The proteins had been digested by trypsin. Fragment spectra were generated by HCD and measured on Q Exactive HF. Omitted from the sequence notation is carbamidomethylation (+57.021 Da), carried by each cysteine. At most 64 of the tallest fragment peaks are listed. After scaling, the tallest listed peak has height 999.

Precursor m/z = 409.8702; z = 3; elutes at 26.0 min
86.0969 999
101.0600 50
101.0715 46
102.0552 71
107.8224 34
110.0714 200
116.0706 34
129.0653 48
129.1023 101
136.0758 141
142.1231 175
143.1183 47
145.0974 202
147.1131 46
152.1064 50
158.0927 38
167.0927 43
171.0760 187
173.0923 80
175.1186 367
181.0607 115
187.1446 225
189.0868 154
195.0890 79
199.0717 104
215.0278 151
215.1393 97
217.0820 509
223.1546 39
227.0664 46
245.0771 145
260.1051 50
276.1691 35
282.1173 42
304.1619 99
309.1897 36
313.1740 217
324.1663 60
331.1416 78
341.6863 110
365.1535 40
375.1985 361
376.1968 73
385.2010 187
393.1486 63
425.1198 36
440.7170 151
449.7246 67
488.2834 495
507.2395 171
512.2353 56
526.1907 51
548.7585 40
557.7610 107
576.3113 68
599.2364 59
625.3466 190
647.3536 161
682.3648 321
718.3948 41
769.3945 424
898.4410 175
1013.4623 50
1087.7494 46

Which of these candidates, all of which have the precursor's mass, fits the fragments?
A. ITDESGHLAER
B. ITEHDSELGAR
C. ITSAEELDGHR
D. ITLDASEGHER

It's A: ITDESGHLAER. b and y ion matches: 16 for A, 5 for B, 5 for C and 6 for D.

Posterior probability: 99%
Matched peaks: y1 175.12, y2 304.16, y3 375.20, y4 488.28, y5 625.35, y5++ 313.17, y6 682.36, y6++ 341.69, y7 769.39, y7++ 385.20, y8 898.44, y8++ 449.72, y9 1013.46, y9++ 507.24, y10++ 557.76, b2 215.14, y1-NH3 158.09, y7-H2O++ 376.20, y8-H2O++ 440.72, y10-H2O++ 548.76, a2 187.14, int(GH-CO) 167.09, int(TD-CO) 189.09, int(GH) 195.09, int(TD-H2O) 199.07, int(TD) 217.08, int(DE-H2O) 227.07, int(DE) 245.08, Imm-L/I 86.10, Imm-E 102.06, Imm-H 110.07